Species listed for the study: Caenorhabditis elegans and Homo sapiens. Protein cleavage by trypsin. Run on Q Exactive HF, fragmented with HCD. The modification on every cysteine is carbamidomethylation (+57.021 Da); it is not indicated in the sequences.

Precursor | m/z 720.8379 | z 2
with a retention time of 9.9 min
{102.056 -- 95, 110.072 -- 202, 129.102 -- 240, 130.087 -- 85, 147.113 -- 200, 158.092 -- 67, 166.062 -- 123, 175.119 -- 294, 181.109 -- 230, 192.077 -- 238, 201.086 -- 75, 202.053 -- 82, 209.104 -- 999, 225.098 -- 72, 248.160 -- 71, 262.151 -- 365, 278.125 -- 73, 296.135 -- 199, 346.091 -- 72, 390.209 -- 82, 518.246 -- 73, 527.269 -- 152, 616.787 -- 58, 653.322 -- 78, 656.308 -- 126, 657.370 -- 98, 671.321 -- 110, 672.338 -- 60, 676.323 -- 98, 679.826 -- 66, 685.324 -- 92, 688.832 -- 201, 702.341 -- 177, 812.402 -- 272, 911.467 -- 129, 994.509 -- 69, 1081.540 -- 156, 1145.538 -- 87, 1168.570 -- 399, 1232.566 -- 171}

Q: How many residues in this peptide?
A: It contains 13 residues.

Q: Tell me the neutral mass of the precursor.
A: That works out to 1439.661 Da: (m/z − 1.00728) × 2.

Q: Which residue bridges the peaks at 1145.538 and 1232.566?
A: The distance between the peaks is 87.028, which fits the residue mass of serine (S), 87.032.

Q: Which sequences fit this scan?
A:
1. AHSSM(+15.99)VGVEHSQR | 99%

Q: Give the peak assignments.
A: 175.12 [y1], 390.21 [y3], 527.27 [y4], 656.31 [y5], 812.40 [y7], 911.47 [y8], 1145.54 [y10], 1232.57 [y11], 616.79 [y11 2+], 685.32 [y12 2+], 209.10 [b2], 296.14 [b3], 158.09 [y1-NH3], 994.51 [y9-CH4SO], 1081.54 [y10-CH4SO], 1168.57 [y11-CH4SO], 653.32 [y12-CH4SO 2+], 278.13 [b3-H2O], 181.11 [a2], 225.10 [internal HS], 102.06 [imm(E)], 110.07 [imm(H)]

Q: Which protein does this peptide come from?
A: Probable phosphoglycerate kinase (pgk-1, P91427, Caenorhabditis elegans), residues 171 to 183.

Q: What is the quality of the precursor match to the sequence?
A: By calculation the m/z is 720.8361, which means an error of +2.6 ppm.

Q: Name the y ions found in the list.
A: y1, y3, y4, y5, y7, y8, y10, y11 and y12.